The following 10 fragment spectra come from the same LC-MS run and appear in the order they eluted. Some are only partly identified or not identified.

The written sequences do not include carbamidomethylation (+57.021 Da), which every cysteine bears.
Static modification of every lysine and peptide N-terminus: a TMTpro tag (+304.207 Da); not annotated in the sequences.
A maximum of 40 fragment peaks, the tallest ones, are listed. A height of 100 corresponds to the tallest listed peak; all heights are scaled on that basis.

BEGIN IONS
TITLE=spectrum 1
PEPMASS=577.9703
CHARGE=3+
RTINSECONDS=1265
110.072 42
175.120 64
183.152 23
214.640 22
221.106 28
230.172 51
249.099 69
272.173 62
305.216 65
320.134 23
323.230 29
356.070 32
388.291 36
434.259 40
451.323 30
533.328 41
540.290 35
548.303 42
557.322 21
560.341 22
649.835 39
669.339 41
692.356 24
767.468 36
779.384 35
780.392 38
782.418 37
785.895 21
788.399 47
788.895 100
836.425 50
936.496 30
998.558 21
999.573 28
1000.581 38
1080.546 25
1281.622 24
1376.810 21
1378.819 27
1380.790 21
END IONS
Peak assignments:
y1	175.12
y3++	214.64
y2	272.17
tag ion	305.22
b1	434.26
y4-NH3	540.29
b2	548.30
y4	557.32
y12++	649.84
y5-NH3	669.34
b4	692.36
b5	779.38
y6-NH3	782.42
y8-NH3	936.50
y10-NH3	1080.55
y12-NH3	1281.62
Interpretation: ENSGSGPLEERPR
Estimated confidence: 0.99
Mods: only the fixed ones | Calculated monoisotopic mass: 1730.8872 Da | Intensity explained: 41% | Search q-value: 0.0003 | Neutral mass: 1730.889 Da | Residues the ladder does not order: S3-G4, G6-E9

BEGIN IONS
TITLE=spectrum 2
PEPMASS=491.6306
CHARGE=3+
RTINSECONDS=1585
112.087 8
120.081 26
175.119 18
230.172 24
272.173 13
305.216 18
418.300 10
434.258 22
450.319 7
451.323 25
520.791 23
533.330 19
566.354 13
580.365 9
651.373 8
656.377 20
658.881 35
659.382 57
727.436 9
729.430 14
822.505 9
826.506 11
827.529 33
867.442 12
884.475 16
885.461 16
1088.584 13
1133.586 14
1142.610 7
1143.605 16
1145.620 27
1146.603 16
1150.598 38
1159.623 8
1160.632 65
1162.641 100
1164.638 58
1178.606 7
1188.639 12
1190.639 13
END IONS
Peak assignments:
imm(R-NH3)	112.09
imm(F)	120.08
tag ion	305.22
b1	434.26
y1	451.32
b2	533.33
y2	580.37
y3	727.44
b4-NH3	729.43
Interpretation: EVGRFEK
Estimated confidence: 0.90
Mods: only the fixed ones | Calculated monoisotopic mass: 1471.8644 Da | Intensity explained: 17% | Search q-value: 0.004 | Neutral mass: 1471.870 Da | Residues the ladder does not order: G3-R4

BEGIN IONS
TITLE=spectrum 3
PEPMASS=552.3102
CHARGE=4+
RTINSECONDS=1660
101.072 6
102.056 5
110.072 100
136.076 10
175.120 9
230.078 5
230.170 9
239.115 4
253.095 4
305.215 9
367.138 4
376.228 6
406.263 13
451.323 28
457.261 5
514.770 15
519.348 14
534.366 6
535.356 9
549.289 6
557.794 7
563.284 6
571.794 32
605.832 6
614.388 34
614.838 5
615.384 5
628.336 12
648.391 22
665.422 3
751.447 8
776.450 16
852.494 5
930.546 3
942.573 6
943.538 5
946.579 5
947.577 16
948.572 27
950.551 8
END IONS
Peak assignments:
imm(Q)	101.07
imm(E)	102.06
imm(H)	110.07
imm(Y)	136.08
int(DN)	230.08
int(TH)	239.12
int(HD)	253.10
tag ion	305.22
int(HDN)	367.14
y3++	376.23
b1	406.26
y1	451.32
b5++	457.26
b6++	514.77
b2	519.35
b7-NH3++	563.28
b7++	571.79
y2	614.39
b8++	628.34
b3	648.39
y3	751.45
b4	776.45
y4	852.49
Interpretation: TLEQHDNIVTHYK
Estimated confidence: 0.99
Mods: only the fixed ones | Calculated monoisotopic mass: 2205.2039 Da | Intensity explained: 73% | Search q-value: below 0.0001 | Neutral mass: 2205.212 Da | Residues the ladder does not order: none

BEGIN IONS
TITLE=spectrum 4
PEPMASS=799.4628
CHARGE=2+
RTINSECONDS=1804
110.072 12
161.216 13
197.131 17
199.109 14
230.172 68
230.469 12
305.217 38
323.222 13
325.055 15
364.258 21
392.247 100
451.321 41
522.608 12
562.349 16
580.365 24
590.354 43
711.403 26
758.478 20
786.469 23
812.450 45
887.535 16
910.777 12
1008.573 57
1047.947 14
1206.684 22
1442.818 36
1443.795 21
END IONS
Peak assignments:
int(PV)	197.13
int(PT)	199.11
tag ion	305.22
b1	392.25
y1	451.32
a3	562.35
y2	580.37
y3	711.40
a5	758.48
b5	786.47
y4	812.45
y6	1008.57
y8	1206.68
Interpretation: SPTPVTMEK
Estimated confidence: 0.99
Mods: only the fixed ones | Calculated monoisotopic mass: 1596.9042 Da | Intensity explained: 59% | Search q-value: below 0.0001 | Neutral mass: 1596.911 Da | Residues the ladder does not order: P2-T3, P4-V5

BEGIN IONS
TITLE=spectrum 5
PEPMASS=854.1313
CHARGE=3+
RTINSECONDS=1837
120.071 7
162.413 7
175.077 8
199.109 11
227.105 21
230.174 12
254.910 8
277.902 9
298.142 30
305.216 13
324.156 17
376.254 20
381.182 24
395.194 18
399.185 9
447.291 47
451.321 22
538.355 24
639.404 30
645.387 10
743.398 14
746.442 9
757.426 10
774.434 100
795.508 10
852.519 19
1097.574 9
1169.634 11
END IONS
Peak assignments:
int(PT)	199.11
int(EP)	227.11
int(PEA)	298.14
tag ion	305.22
int(EPP)	324.16
b1	376.25
int(PPEA)	395.19
b2	447.29
y1	451.32
y2	538.36
y3	639.40
b4	645.39
a5	746.44
b5	774.43
y6	852.52
b8	1097.57
Interpretation: AAPTEPPEAPEATAAGGVTSK
Estimated confidence: 0.90
Mods: only the fixed ones | Calculated monoisotopic mass: 2559.3677 Da | Intensity explained: 76% | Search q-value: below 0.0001 | Neutral mass: 2559.372 Da | Residues the ladder does not order: P3-T4, P6-E8, A9-A15, G16-V18

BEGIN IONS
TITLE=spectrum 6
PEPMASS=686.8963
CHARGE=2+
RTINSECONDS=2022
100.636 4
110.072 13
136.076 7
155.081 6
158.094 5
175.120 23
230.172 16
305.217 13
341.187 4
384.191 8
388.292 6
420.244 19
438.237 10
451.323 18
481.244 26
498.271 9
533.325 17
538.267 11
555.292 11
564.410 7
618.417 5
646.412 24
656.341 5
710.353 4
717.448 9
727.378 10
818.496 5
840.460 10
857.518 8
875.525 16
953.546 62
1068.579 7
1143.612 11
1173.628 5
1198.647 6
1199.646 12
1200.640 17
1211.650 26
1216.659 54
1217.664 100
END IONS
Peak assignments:
int(GP)	155.08
y1-NH3	158.09
y1	175.12
tag ion	305.22
y3-NH3	384.19
b1	420.24
y4-NH3	481.24
y4	498.27
b2	533.33
y5-NH3	538.27
y5	555.29
a3	618.42
b3	646.41
y6	656.34
y7-NH3	710.35
b4	717.45
y7	727.38
b5	818.50
y8	840.46
b6-H2O	857.52
b6	875.53
y9	953.55
Interpretation: DLLATGPPER
Estimated confidence: 0.99
Mods: only the fixed ones | Calculated monoisotopic mass: 1371.7683 Da | Intensity explained: 48% | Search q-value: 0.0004 | Neutral mass: 1371.778 Da | Residues the ladder does not order: P7-E9

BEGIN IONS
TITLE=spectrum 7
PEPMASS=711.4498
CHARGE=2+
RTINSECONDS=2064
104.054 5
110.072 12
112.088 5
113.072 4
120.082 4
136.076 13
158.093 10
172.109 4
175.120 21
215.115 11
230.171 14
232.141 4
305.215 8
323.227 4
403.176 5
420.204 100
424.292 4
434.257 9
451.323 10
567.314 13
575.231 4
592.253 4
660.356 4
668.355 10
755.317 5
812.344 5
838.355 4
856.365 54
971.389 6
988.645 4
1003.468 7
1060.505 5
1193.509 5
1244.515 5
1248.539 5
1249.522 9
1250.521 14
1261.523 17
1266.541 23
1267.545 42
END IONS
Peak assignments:
tag ion	305.22
b1	434.26
y1	451.32
b3	660.36
y6	988.65
Interpretation: EPEIVVK
Estimated confidence: 0.85
Other candidates: another sequence or form 0.15
Mods: only the fixed ones | Calculated monoisotopic mass: 1420.8787 Da | Intensity explained: 7% | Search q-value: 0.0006 | Neutral mass: 1420.885 Da | Residues the ladder does not order: P2-E3, I4-V6
Probable co-eluting peptide: FDTYGDGMGR/2 at m/z 711.84, with y1 175.12, y2 232.14, y4 420.20, b2 567.31, y6 592.25, b3 668.36, y7 755.32, y8 856.37, y9 971.39, b6 1003.47

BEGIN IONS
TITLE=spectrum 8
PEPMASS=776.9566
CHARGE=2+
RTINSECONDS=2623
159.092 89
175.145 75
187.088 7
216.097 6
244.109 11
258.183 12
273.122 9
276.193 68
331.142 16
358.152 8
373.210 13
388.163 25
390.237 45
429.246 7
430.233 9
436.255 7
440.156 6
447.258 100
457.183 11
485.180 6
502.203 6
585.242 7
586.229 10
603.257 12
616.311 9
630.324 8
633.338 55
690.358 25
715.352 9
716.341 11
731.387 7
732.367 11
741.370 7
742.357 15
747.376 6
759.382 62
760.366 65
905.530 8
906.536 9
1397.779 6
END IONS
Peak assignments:
b1	436.26
b3-NH3	630.32
Interpretation: MPNLNDLK
Estimated confidence: 0.60
Other candidates: another sequence or form 0.40
Neutral mass: 1551.899 Da

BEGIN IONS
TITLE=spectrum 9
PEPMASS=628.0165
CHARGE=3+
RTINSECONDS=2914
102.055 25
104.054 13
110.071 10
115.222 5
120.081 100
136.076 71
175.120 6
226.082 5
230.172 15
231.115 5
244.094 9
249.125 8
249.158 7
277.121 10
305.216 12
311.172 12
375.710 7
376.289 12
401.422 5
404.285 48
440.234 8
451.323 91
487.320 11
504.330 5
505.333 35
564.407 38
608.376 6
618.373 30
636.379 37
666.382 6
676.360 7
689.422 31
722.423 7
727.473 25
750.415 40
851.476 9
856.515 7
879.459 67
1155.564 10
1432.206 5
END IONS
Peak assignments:
imm(E)	102.06
imm(M)	104.05
imm(F)	120.08
imm(Y)	136.08
int(NE-H2O)	226.08
int(NE)	244.09
int(EF-CO)	249.13
int(EF)	277.12
tag ion	305.22
a1	376.29
b1	404.29
y1	451.32
b2-H2O	487.32
b2	505.33
y2	564.41
a3	608.38
b3	636.38
a4	722.42
y3	727.47
b4	750.42
y4	856.52
b5	879.46
b7	1155.56
Interpretation: VTMNEFEYLK
Estimated confidence: 0.99
Mods: only the fixed ones | Calculated monoisotopic mass: 1881.0203 Da | Intensity explained: 80% | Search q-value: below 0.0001 | Neutral mass: 1881.028 Da | Residues the ladder does not order: none

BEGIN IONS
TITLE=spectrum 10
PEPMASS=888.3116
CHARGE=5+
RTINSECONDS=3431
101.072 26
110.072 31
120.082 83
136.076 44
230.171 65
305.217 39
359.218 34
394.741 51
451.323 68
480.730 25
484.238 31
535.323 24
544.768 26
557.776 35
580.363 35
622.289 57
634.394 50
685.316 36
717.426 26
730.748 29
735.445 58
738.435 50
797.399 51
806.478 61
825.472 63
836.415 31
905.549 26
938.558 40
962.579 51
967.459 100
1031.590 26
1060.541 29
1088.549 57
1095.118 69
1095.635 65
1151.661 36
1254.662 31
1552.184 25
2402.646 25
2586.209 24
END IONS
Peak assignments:
imm(Q)	101.07
imm(F)	120.08
tag ion	305.22
y1	451.32
b2	535.32
b3	634.39
b4-H2O	717.43
b4	735.45
b5	806.48
b6	905.55
b7	962.58
y12++	1095.12
y13++	1151.66
Interpretation: MVVTAVGVNSQTGIIFTLLGAGGEEEEKKDK
Estimated confidence: 0.90
Mods: only the fixed ones | Calculated monoisotopic mass: 4436.4983 Da | Intensity explained: 36% | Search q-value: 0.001 | Neutral mass: 4436.522 Da | Residues the ladder does not order: M1-V2, V8-L18, G20-D30
Probable co-eluting peptide: EECLMFESGAVAVLSSAEK/3 at m/z 889.13, with y2 580.36, y4 738.44, y5 825.47, b4 836.42, y6 938.56, b5 967.46

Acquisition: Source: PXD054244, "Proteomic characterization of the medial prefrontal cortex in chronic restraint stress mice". The specimen is from Mus musculus. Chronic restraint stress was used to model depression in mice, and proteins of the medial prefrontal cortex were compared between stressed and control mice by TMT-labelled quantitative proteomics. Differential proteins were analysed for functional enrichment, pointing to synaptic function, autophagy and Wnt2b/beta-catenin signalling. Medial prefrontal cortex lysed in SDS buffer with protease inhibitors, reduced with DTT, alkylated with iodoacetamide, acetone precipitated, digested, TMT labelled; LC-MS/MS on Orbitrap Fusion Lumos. For digestion, trypsin was used. Mass spectrometer: Orbitrap Fusion Lumos.